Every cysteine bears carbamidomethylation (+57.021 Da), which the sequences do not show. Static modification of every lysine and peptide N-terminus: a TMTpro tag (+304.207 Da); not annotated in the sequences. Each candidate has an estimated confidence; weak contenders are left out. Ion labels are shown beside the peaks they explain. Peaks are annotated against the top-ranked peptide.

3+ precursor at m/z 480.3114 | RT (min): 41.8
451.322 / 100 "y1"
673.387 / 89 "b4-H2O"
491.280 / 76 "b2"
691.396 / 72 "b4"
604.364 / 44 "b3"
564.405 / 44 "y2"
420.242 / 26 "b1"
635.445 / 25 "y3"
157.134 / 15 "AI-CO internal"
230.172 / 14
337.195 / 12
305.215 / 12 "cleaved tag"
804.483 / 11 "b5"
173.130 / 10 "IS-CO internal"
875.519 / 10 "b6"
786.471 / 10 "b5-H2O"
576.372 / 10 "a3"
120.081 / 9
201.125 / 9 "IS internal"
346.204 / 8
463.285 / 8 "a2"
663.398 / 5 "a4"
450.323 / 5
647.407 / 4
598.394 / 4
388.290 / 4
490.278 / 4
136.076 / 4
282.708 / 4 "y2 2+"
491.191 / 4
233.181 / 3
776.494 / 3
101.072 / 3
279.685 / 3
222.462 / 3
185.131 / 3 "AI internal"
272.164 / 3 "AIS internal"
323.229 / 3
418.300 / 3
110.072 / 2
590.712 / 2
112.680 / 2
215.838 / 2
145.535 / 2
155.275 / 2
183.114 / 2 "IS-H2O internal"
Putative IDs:
#1 DAISLAIK	secure
Molecular formula: C53[13C]14H117N11[15N]4O18; Precursor mass error: +5.0 ppm; Matched intensity: 85%; Backbone bonds with an ion: 7 of 7; Source protein: Amyloid-beta A4 precursor protein-binding family A member 1 (Apba1, B2RUJ5); Residues: 349-356; Residues the ladder does not order: none

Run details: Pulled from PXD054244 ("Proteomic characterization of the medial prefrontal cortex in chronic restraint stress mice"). Sample: Mus musculus. Recorded for this sample: material: medial prefrontal cortex. Digestion enzyme: trypsin. The instrument was Orbitrap Fusion Lumos.